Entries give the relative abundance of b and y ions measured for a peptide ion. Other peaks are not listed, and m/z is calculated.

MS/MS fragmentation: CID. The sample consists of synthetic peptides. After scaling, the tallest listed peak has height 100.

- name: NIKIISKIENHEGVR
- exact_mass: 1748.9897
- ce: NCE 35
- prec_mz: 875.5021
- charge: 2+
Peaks
- 274.187 (1) y2
- 331.209 (14) y3
- 356.229 (6) b3
- 460.251 (7) y4
- 469.313 (35) b4
- 477.244 (1) y8++
- 520.329 (1) b9++
- 582.397 (24) b5
- 584.807 (3) y10++
- 597.310 (16) y5
- 641.349 (5) y11++
- 669.429 (10) b6
- 697.891 (11) y12++
- 710.401 (1) b12++
- 711.353 (42) y6
- 738.912 (1) b13++
- 761.939 (68) y13++
- 788.446 (4) b14++
- 797.524 (21) b7
- 818.481 (6) y14++
- 840.396 (49) y7
- 910.608 (20) b8
- 953.480 (80) y8
- 1039.651 (20) b9
- 1081.575 (35) y9
- 1153.694 (9) b10
- 1168.607 (100) y10
- 1281.691 (82) y11
- 1290.753 (8) b11
- 1394.775 (35) y12
- 1419.795 (12) b12
- 1476.817 (2) b13
- 1522.870 (6) y13
- 1575.885 (8) b14

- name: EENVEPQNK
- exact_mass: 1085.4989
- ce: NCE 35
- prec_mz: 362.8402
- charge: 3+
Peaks
- 131.081 (2) y2++
- 147.113 (23) y1
- 195.111 (2) y3++
- 243.637 (12) y4++
- 259.092 (5) b2
- 261.156 (53) y2
- 373.135 (5) b3
- 389.214 (100) y3
- 472.204 (12) b4
- 479.235 (23) y8++
- 601.246 (1) b5
- 615.310 (3) y5
- 698.299 (7) b6
- 714.378 (1) y6
- 826.358 (5) b7
- 828.421 (1) y7

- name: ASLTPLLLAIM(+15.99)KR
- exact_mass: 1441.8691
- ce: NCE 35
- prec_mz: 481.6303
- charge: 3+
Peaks
- 152.111 (1) y2++
- 159.076 (23) b2
- 175.119 (1) y1
- 225.628 (1) y3++
- 272.160 (3) b3
- 282.170 (1) y4++
- 303.214 (1) y2
- 317.689 (1) y5++
- 373.208 (16) b4
- 374.231 (4) y6++
- 430.773 (1) y7++
- 450.249 (1) y3
- 470.261 (59) b5
- 487.315 (1) y8++
- 535.841 (65) y9++
- 563.333 (1) y4
- 583.345 (1) b6
- 586.365 (100) y10++
- 634.370 (33) y5
- 634.886 (33) b12++
- 686.423 (41) y12++
- 696.429 (1) b7
- 747.455 (1) y6
- 809.513 (1) b8
- 860.539 (1) y7
- 880.550 (1) b9
- 973.623 (1) y8
- 1070.675 (1) y9
- 1140.670 (1) b11